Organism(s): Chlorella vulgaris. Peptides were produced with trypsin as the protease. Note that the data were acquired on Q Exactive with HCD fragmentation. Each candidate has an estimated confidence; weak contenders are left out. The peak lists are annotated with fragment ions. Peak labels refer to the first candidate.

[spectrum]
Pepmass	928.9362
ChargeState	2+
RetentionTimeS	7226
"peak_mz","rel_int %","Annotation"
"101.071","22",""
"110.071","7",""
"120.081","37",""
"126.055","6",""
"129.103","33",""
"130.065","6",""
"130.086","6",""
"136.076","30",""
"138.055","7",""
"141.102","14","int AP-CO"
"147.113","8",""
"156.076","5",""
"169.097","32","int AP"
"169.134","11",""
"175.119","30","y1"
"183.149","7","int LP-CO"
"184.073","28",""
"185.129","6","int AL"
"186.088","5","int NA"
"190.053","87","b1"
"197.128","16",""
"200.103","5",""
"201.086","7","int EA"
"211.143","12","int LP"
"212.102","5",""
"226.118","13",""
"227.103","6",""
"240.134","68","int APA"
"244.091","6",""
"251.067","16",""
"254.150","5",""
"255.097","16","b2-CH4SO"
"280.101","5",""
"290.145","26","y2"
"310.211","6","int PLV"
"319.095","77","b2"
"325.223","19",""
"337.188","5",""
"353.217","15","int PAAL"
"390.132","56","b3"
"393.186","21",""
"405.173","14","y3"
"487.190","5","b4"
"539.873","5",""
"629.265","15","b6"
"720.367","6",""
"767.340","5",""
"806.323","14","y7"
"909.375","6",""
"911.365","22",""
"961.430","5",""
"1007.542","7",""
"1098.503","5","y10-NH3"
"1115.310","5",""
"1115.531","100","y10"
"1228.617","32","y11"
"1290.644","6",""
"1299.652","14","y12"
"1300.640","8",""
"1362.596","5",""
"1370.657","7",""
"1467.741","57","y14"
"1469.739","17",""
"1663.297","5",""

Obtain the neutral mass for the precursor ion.
The value is 1855.858 Da, the product of (m/z − 1.00728) and 2.

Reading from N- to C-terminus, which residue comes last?
The residue is arginine (R).

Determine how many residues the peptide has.
A total of 17 residues.

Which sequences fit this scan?
[+42.0106]-M[+15.9949]EAPAALPLVNATDDDR [high, 99%]

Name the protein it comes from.
RNA polymerase Rpb4/RPC9 core domain-containing protein (D9Q98_008858, A0A9D4TIW9), residues 1 to 17.

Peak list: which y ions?
y1, y2, y3, y7, y10, y11, y12 and y14.